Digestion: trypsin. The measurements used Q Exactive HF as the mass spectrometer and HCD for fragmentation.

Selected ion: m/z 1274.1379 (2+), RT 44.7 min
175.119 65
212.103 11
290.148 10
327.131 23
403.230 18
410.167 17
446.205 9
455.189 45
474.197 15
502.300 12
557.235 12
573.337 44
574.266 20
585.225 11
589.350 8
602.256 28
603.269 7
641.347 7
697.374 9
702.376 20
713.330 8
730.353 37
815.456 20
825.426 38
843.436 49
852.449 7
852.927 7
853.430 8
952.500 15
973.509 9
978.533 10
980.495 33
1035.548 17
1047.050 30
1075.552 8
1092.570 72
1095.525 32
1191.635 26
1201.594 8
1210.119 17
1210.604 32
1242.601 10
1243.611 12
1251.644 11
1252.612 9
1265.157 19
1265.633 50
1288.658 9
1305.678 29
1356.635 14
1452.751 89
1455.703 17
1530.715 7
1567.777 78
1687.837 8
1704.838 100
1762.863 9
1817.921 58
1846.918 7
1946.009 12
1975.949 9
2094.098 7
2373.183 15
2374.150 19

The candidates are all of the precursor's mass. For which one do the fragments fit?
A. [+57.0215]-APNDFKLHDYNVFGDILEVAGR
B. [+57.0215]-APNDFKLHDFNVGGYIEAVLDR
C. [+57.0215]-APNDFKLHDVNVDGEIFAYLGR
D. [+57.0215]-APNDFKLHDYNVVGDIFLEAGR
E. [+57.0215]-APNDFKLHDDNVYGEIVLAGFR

Select B ([+57.0215]-APNDFKLHDFNVGGYIEAVLDR).

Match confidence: 90%
Fragment matches:
| m/z | ion |
|---|---|
| 175.12 | y1 |
| 212.10 | int. PN |
| 290.15 | y2 |
| 327.13 | int. PND |
| 403.23 | y3 |
| 455.19 | b4 |
| 474.20 | int. PNDF |
| 502.30 | y4 |
| 573.34 | y5 |
| 574.27 | a5 |
| 602.26 | b5 |
| 702.38 | y6 |
| 713.33 | b6-NH3 |
| 730.35 | b6 |
| 815.46 | y7 |
| 825.43 | b7-H2O |
| 843.44 | b7 |
| 852.93 | y15²⁺ |
| 853.43 | y15²⁺ 13C |
| 952.50 | a8 |
| 973.51 | y17²⁺ |
| 978.53 | y8 |
| 980.50 | b8 |
| 1035.55 | y9 |
| 1047.05 | y18²⁺ |
| 1075.55 | y10-NH3 |
| 1092.57 | y10 |
| 1095.53 | b9 |
| 1191.64 | y11 |
| 1201.59 | y21-NH3²⁺ |
| 1210.12 | y21²⁺ |
| 1242.60 | b10 |
| 1243.61 | b10 13C |
| 1265.63 | p-NH3²⁺ |
| 1288.66 | y12-NH3 |
| 1305.68 | y12 |
| 1356.64 | b11 |
| 1452.75 | y13 |
| 1455.70 | b12 |
| 1567.78 | y14 |
| 1704.84 | y15 |
| 1817.92 | y16 |
| 1946.01 | y17 |